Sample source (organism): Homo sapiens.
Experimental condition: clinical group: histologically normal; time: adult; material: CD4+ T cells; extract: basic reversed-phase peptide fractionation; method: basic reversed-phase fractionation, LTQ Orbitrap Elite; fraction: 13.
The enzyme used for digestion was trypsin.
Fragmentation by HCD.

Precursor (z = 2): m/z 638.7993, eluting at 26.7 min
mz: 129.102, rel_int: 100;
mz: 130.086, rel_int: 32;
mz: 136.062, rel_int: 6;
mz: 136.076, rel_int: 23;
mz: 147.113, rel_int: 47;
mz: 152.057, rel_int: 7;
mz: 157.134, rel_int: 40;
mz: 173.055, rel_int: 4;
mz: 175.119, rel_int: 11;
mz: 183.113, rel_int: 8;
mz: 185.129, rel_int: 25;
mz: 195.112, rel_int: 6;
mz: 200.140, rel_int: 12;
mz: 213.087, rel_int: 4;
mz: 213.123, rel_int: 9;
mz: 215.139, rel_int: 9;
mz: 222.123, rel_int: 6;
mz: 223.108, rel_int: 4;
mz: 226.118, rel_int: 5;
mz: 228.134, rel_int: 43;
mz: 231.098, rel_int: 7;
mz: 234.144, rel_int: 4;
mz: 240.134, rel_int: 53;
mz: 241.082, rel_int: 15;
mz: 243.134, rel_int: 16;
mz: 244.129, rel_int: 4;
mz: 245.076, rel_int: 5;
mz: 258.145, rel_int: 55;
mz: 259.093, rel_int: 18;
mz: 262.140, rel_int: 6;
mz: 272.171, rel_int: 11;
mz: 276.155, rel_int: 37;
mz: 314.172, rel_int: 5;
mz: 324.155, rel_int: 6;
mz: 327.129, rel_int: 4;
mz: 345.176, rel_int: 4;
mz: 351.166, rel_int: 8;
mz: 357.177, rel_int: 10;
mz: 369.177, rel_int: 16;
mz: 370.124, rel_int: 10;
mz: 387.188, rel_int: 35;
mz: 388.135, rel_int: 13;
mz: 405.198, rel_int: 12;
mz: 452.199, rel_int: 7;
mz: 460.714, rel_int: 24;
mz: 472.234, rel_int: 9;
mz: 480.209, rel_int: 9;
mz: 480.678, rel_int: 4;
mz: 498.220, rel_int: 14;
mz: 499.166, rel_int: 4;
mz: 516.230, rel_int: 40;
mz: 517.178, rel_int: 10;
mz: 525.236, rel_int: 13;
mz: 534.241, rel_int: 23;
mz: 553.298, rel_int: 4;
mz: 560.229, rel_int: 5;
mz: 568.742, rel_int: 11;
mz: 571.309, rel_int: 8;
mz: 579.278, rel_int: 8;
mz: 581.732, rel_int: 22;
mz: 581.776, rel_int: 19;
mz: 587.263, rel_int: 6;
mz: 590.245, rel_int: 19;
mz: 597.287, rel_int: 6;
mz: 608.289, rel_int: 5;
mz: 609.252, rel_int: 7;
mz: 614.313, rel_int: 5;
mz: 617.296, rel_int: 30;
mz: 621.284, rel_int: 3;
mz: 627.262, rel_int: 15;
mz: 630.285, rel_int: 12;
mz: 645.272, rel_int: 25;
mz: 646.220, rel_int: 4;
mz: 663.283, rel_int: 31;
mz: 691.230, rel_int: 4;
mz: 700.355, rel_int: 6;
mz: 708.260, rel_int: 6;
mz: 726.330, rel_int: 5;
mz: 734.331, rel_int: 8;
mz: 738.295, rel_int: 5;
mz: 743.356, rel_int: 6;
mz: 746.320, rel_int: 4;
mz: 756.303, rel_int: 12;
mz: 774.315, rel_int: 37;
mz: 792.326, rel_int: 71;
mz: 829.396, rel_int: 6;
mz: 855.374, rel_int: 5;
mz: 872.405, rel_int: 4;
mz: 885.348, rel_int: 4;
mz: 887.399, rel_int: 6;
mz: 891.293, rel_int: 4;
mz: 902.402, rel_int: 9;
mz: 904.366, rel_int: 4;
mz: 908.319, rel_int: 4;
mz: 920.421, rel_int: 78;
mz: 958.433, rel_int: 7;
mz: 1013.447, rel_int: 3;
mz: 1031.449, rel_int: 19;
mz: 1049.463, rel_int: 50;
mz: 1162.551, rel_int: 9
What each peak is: y1-H2O at 129.102 | y1-NH3 at 130.086 | y1 at 147.113 | a2 at 200.140 | internal-LE-CO at 215.139 | b2 at 228.134 | internal-EE-CO at 231.098 | internal-EE-H2O at 241.082 | internal-LE at 243.134 | y2-H2O at 258.145 | internal-EE at 259.093 | y2 at 276.155 | b3 at 357.177 | internal-EEE-H2O at 370.124 | y3-H2O at 387.188 | internal-EEE at 388.135 | y3 at 405.198 | y7-NH3^2 at 452.199 | y7^2 at 460.714 | y4-H2O at 516.230 | internal-EEEE at 517.178 | y8^2 at 525.236 | y4 at 534.241 | y9^2 at 581.776 | b5-NH3 at 597.287 | b5 at 614.313 | parent-NH3^2 at 630.285 | y5-H2O at 645.272 | y5 at 663.283 | b6-NH3 at 726.330 | b6 at 743.356 | y6-H2O at 774.315 | y6 at 792.326 | b7-NH3 at 855.374 | b7 at 872.405 | y7-H2O at 902.402 | y7 at 920.421 | y8-H2O at 1031.449 | y8 at 1049.463 | y9 at 1162.551
Assignment: [+43.0058]-ALEKEEEEEK - near certain
Chemical formula: C52H85N13O24 | Calculated mass: 1275.5830 Da | Precursor error: +0.8 ppm | Share of listed intensity explained: 64% | Source protein: Pre-mRNA-processing factor 40 homolog A (PRPF40A, O75400) | Protein positions: 587-596 | Protein's organism: Homo sapiens | Measured neutral mass: 1275.584 Da | Order not fixed by the main ion series: none